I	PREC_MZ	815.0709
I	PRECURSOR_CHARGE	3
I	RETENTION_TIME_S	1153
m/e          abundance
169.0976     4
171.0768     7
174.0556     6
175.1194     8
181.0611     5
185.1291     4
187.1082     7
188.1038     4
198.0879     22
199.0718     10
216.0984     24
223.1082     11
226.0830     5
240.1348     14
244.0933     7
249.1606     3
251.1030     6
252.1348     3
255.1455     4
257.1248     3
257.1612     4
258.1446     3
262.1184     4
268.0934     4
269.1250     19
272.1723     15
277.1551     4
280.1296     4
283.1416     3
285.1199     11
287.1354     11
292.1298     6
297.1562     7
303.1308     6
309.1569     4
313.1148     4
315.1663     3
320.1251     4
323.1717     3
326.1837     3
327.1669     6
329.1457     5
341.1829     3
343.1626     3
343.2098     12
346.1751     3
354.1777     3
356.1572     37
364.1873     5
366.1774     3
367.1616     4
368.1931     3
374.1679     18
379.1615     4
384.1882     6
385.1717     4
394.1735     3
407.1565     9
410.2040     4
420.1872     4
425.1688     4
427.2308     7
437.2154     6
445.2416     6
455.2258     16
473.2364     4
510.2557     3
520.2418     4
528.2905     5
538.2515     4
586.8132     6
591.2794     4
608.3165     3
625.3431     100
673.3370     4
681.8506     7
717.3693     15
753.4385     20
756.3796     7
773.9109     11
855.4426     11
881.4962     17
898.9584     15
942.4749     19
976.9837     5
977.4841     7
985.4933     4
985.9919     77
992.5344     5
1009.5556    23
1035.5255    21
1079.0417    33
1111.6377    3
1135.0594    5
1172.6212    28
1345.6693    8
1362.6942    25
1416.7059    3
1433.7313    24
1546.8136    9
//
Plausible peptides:
  ASQSVSSSYLAW(kyn)YQQKPGQAPR (strong)
Modifications: oxidation to kynurenine on W12; Chemical formula: C107H163N31O35; Calculated monoisotopic mass: 2442.1928 Da; Error: -0.8 ppm; Backbone bonds with an ion: 18 of 21; From protein: Immunoglobulin kappa variable 3-20 (IGKV3-20, P01619); Taxon: Homo sapiens
Marked peaks:
169.10 int AP
175.12 y1
185.13 int LA
187.11 int SV
188.10 int SQ-28
198.09 int SQ-18
216.10 int SQ
223.11 int SY-28
249.16 int YL-28
251.10 int SY
255.15 y2-17
257.12 int QQ
257.16 int QK
262.12 int AW(kyn)
269.13 b3-18
272.17 y2
277.16 int YL
283.14 int PGQ
285.12 int SQS-18
287.14 b3
292.13 int YQ
297.16 int QAP
303.13 int SQS
315.17 int QSV
326.18 y3-17
343.21 y3
346.18 a4
354.18 int PGQA
356.16 b4-18
364.19 int SYL
374.17 b4
420.19 int YQQ
425.17 int SSSY
445.24 a5
455.23 b5-18
473.24 b5
528.29 y5
586.81 y10^2
608.32 y6-17
625.34 y6
673.34 y11-17^2
681.85 y11^2
717.37 y12^2
753.44 y7
773.91 y13^2
855.44 y14^2
881.50 y8
898.96 y15^2
942.47 y16^2
976.98 y17-18^2
977.48 y17-17^2
985.99 y17^2
992.53 y9-17
1009.56 y9
1035.53 y18^2
1079.04 y19^2
1135.06 b21^2
1172.62 y10
1345.67 y11-17
1362.69 y11
1416.71 y12-17
1433.73 y12
1546.81 y13

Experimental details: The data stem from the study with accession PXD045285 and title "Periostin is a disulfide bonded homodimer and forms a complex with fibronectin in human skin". Sample origin: Homo sapiens. Experimental condition: material: skin; fraction: lower gel band. Proteolysis: trypsin. Instrument = Orbitrap Eclipse; fragmentation = HCD.